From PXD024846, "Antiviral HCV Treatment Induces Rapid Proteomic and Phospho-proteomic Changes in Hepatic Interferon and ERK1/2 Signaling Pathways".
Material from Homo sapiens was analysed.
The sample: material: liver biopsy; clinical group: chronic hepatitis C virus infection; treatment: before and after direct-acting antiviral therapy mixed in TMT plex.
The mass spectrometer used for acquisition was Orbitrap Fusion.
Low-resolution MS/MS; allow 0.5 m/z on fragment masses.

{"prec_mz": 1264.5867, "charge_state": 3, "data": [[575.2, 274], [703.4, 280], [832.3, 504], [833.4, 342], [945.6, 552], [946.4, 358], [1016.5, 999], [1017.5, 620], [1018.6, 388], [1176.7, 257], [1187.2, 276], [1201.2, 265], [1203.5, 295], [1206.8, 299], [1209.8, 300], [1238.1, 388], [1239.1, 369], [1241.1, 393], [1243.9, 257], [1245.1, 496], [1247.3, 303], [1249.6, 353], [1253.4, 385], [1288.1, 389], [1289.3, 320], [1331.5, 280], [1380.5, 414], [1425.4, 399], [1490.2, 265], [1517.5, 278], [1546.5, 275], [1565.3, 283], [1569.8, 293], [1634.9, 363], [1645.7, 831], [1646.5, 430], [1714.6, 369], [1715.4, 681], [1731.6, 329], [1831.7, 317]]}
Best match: unidentified
Observed mass: 3790.738 Da